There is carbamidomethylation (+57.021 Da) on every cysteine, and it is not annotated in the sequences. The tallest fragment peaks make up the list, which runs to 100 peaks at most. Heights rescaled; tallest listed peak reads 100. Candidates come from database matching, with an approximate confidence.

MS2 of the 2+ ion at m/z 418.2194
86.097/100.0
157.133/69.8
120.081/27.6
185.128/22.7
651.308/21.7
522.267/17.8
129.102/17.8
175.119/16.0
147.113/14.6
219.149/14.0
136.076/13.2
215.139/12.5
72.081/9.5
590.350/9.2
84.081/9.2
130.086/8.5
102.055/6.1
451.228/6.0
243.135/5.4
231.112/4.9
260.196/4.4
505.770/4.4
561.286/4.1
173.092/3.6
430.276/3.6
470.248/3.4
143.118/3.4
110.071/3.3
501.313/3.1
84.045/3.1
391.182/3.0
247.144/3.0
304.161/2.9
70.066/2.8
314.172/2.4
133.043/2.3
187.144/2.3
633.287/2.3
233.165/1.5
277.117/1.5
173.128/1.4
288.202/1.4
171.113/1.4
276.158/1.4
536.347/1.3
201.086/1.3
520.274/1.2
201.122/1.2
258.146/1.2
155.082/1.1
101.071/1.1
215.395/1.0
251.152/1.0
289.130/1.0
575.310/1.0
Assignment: ALEAFER [0.99]
Modifications: none; Elemental formula: C37H58N10O12; Protein's organism: Nasonia vitripennis; Measured neutral mass: 834.424 Da; Stretches of unproven order: A1-L2
Peak annotations: 84.05 (imm. E-H2O), 86.10 (imm. L/I), 102.06 (imm. E), 120.08 (imm. F), 157.13 (a2), 173.09 (EA-CO internal), 175.12 (y1), 185.13 (b2), 201.09 (EA internal), 215.14 (LE-CO internal), 243.14 (LE internal), 277.12 (FE internal), 304.16 (y2), 314.17 (b3), 451.23 (y3), 522.27 (y4), 651.31 (y5)

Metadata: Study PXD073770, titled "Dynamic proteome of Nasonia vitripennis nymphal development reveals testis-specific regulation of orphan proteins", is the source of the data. The biological material was derived from Nasonia vitripennis. The protease here was trypsin. The experiment used Q Exactive HF as its mass spectrometer.